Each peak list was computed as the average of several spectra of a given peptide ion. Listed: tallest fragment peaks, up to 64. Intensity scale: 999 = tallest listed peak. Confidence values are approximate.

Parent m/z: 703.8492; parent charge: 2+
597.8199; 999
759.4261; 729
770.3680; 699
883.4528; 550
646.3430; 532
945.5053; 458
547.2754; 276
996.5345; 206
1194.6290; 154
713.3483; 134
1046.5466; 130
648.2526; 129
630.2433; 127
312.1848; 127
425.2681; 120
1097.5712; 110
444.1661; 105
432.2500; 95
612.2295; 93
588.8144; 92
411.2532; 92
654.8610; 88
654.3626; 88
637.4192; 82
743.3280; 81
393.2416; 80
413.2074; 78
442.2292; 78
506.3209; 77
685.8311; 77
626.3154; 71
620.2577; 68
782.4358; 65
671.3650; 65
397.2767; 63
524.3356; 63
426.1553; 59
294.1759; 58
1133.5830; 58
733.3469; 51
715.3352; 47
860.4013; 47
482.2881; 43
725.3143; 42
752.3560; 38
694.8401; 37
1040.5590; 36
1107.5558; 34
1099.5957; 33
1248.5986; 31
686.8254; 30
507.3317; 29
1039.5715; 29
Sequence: GTDSTWLVDAVSR - very high
Modified residues: none
Chemical formula: C60H95N17O22
Theoretical neutral mass: 1405.6838 Da
Matched intensity: 37%
Stretches of unproven order: G1-T2, A10-R13
Interpreted peaks: {"759.4261": "y7+", "646.3430": "y6+", "945.5053": "y8+", "547.2754": "y5+", "1046.5466": "y9+", "648.2526": "b6+", "630.2433": "b6-H2O+", "444.1661": "b5-H2O+", "432.2500": "y4+", "743.3280": "b7-H2O+", "620.2577": "a6+", "1133.5830": "y10+", "860.4013": "b8+", "694.8401": "prec-H2O++", "1248.5986": "y11+"}

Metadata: This sample is of Zea mays origin. Acquired with CID fragmentation.